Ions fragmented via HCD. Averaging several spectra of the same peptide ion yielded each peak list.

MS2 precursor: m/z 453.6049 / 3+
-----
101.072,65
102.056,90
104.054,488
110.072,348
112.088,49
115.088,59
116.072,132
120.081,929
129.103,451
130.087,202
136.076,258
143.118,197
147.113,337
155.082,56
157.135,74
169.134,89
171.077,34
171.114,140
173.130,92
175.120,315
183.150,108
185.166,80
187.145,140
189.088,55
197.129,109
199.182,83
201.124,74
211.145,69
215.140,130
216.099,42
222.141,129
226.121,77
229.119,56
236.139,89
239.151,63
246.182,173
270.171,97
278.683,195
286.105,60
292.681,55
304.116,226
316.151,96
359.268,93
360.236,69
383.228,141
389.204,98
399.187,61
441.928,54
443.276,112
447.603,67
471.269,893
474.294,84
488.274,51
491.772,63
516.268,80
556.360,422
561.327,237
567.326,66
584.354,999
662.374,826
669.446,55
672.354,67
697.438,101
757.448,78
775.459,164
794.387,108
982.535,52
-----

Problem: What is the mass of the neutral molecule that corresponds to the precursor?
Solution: 1357.793 Da, from (m/z − 1.00728) × 3.

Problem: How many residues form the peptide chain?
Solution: 12 residues long.

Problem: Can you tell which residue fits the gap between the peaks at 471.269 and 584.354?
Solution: The gap amounts to 113.085; the matching residue is leucine or isoleucine (L/I) at residue mass 113.084.

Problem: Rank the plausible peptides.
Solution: VRSQLLTSDLVK, almost certain, 99%

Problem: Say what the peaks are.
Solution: 101.072: immonium Q, 112.088: immonium R-NH3, 120.081: b2-NH3++, 129.103: y1-H2O+, 130.087: y1-NH3+, 147.113: y1+, 171.077: int(TS-H2O), 187.145: int(LT-CO), 189.088: int(TS), 197.129: int(LT-H2O), 201.124: int(DL-CO), 215.140: int(LT), 216.099: int(SQ), 229.119: int(DL), 236.139: b4++, 239.151: b2-NH3+, 246.182: y2+, 286.105: int(TSD-H2O), 292.681: b5++, 304.116: int(TSD), 316.151: int(SDL), 359.268: y3+, 443.276: a4+, 447.603: p-H2O+++, 471.269: b4+, 474.294: y4+, 491.772: b9-H2O++, 556.360: a5+, 561.327: y5+, 567.326: b5-NH3+, 584.354: b5+, 662.374: y6+, 669.446: a6+, 697.438: b6+, 757.448: y7-H2O+, 775.459: y7+, 982.535: b9-H2O+

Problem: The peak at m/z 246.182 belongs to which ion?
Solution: The ion observed at m/z 246.182 is y2+. It represents the last 2 residues (VK), charge 1+.

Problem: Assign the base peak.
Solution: At m/z 584.354: b5+, corresponding to the first 5 residues (VRSQL), charge 1+.

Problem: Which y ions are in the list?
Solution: y1, y2, y3, y4, y5, y6 and y7.